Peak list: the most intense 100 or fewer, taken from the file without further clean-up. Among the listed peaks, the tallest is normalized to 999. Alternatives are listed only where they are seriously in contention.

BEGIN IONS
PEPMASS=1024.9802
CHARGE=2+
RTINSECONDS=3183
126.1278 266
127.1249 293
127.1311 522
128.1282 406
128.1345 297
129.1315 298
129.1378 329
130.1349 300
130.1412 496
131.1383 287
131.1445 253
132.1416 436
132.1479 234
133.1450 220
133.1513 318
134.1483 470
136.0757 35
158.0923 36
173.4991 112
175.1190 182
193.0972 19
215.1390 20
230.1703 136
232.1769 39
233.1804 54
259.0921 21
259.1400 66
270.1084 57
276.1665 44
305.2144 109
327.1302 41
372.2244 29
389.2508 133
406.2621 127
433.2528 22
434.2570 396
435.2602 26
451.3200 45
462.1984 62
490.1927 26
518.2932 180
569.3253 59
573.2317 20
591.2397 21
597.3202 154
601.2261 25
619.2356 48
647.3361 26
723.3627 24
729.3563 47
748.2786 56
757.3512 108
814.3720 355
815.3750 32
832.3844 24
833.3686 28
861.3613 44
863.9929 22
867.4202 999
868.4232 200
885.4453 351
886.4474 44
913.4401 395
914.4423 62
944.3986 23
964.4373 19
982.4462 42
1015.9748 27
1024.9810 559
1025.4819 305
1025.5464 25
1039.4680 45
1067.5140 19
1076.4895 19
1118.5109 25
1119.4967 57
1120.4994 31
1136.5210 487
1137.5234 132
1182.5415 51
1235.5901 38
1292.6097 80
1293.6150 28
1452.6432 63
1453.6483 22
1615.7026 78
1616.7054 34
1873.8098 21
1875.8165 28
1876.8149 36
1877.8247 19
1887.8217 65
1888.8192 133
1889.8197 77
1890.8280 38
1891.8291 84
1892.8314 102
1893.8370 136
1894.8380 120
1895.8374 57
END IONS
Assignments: 126.1278 -> reporter ion | 127.1249 -> reporter ion | 127.1311 -> reporter ion | 128.1282 -> reporter ion | 128.1345 -> reporter ion | 129.1315 -> reporter ion | 129.1378 -> reporter ion | 130.1349 -> reporter ion | 130.1412 -> reporter ion | 131.1383 -> reporter ion | 131.1445 -> reporter ion | 132.1416 -> reporter ion | 132.1479 -> reporter ion | 133.1450 -> reporter ion | 133.1513 -> reporter ion | 134.1483 -> reporter ion | 136.0757 -> immonium Y | 158.0923 -> y1-NH3+ | 175.1190 -> y1+ | 215.1390 -> internal-LT | 259.0921 -> internal-EE | 259.1400 -> y2-NH3+ | 270.1084 -> internal-PGD | 276.1665 -> y2+ | 305.2144 -> cleaved tag | 327.1302 -> internal-PGDG | 372.2244 -> y3-NH3+ | 389.2508 -> y3+ | 406.2621 -> a1+ | 434.2570 -> b1+ | 435.2602 -> b1+ iso1 | 490.1927 -> internal-PGDGY | 518.2932 -> y4+ | 569.3253 -> a2+ | 597.3202 -> b2+ | 619.2356 -> internal-PGDGYE | 647.3361 -> y5+ | 729.3563 -> a3+ | 757.3512 -> b3+ | 814.3720 -> b4+ | 815.3750 -> b4+ iso1 | 867.4202 -> y7+ | 868.4232 -> y7+ iso1 | 885.4453 -> a5+ | 886.4474 -> a5+ iso1 | 913.4401 -> b5+ | 914.4423 -> b5+ iso1 | 964.4373 -> y8-H2O+ | 982.4462 -> y8+ | 1015.9748 -> precursor-H2O++ | 1024.9810 -> precursor++ | 1025.4819 -> precursor++ iso1 | 1039.4680 -> y9+ | 1067.5140 -> b7+ | 1118.5109 -> y10-H2O+ | 1119.4967 -> y10-NH3+ | 1120.4994 -> y10-NH3+ iso1 | 1136.5210 -> y10+ | 1137.5234 -> y10+ iso1 | 1182.5415 -> b8+ | 1235.5901 -> y11+ | 1292.6097 -> y12+ | 1293.6150 -> y12+ iso1 | 1452.6432 -> y13+ | 1453.6483 -> y13+ iso1 | 1615.7026 -> y14+ | 1616.7054 -> y14+ iso1
Candidates, best first:
- [+304.2071]-EYC[+57.0215]GVPGDGYEELTR - confident
Mods: a TMTpro tag on the N-terminus and carbamidomethylation on C3; Bonds covered: 13 of 14; Protein: Protein AMBP (Ambp, Q64240); Precursor neutral mass: 2047.946 Da; Residues whose order the peaks leave open: G9-Y10

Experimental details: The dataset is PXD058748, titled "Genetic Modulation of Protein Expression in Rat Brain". This one is from Rattus norvegicus. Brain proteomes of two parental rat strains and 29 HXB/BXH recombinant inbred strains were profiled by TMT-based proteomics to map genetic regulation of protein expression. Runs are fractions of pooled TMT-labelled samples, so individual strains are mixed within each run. Experimental condition: material: whole brain. The peptides come from proteins digested with trypsin. Instrument = Orbitrap Fusion; fragmentation = HCD.